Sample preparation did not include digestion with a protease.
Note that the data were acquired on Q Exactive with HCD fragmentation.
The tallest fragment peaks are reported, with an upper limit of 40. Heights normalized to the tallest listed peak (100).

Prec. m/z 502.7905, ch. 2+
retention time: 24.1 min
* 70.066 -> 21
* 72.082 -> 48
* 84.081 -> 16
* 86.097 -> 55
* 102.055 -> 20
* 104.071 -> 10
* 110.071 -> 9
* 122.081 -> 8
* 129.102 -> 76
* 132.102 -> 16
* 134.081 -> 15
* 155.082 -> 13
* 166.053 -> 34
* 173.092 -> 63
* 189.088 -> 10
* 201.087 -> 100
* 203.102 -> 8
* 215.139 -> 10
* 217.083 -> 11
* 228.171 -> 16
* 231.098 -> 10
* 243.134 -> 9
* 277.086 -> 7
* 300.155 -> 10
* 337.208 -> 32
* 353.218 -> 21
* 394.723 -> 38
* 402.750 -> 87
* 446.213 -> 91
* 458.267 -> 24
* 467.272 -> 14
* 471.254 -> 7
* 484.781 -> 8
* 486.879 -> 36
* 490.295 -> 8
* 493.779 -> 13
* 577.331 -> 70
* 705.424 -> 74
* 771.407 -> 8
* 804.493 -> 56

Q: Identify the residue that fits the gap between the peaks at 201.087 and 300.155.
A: Measured gap 99.068 versus residue mass 99.068: a match to valine (V).

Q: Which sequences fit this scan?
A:
* AEVKSRTTL (prob. 0.99)

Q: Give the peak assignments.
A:
y1 132.102
y4 490.295
y5 577.331
y6 705.424
y6++ 353.218
y7 804.493
y7++ 402.750
y8++ 467.272
b2 201.087
b3 300.155
y2-H2O 215.139
y8-H2O++ 458.267
a2 173.092
internal TT 203.102
internal VK 228.171
immonium V 72.082
immonium K-NH3 84.081
immonium L/I 86.097
immonium E 102.055

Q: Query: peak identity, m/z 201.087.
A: The peak at m/z 201.087 is the ion b2, which here means the first 2 residues (AE), charge 1+.

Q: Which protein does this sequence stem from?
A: Apoptosis-inducing factor 1, mitochondrial (AIFM1, O95831), residues 275 to 283.

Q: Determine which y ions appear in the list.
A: y1, y4, y5, y6, y7 and y8.